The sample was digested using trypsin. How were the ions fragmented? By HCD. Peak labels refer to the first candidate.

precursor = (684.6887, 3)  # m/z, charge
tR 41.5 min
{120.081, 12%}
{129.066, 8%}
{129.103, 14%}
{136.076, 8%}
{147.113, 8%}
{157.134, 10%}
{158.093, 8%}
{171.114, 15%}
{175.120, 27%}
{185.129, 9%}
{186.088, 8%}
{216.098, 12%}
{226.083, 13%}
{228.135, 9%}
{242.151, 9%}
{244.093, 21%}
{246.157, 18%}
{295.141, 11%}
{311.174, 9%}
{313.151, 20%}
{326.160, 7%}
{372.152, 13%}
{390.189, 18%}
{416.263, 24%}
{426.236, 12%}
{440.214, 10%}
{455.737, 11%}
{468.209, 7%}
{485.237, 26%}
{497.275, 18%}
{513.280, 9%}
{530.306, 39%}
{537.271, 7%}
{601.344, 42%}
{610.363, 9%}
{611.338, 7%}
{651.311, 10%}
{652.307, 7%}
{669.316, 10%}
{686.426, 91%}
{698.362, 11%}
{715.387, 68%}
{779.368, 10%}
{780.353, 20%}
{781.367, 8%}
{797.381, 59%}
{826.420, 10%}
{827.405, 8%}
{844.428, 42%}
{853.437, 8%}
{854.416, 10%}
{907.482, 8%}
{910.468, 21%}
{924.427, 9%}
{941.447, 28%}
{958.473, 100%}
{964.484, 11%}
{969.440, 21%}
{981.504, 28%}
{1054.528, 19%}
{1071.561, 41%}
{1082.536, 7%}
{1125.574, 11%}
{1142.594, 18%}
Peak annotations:
- y1, 175.120
- y2, 246.157
- y4, 416.263
- y5, 530.306
- y6, 601.344
- y7, 715.387
- y8, 844.428
- y9, 958.473
- y10, 1071.561
- y11, 1142.594
- b2, 171.114
- b3, 242.151
- b5, 485.237
- b7, 669.316
- b8, 797.381
- b9, 910.468
- b10, 981.504
- y1-NH3, 158.093
- y5-NH3, 513.280
- y7-NH3, 698.362
- y8-H2O, 826.420
- y8-NH3, 827.405
- y9-NH3, 941.447
- y10-NH3, 1054.528
- y11-NH3, 1125.574
- b5-NH3, 468.209
- b7-H2O, 651.311
- b8-H2O, 779.368
- b8-NH3, 780.353
- b10-NH3, 964.484
- internal GA, 129.066
- internal LA-CO, 157.134
- internal LA, 185.129
- internal AN, 186.088
- internal SQ, 216.098
- internal NE-H2O, 226.083
- internal IN, 228.135
- internal NE, 244.093
- internal PSQ-H2O, 295.141
- internal PSQ, 313.151
- internal GANE, 372.152
- internal PSQL, 426.236
- internal PSQLA, 497.275
Possible sequences:
#1 IGANEPSQLAINENANGLAR (high)
Modified residues: none | Elemental formula: C85H142N28O31 | Theoretical neutral mass: 2051.0396 Da | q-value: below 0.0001 | Neutral mass: 2051.044 Da | Order not shown by the fragments: I1-G2, N4-E5, P6-S7, G17-L18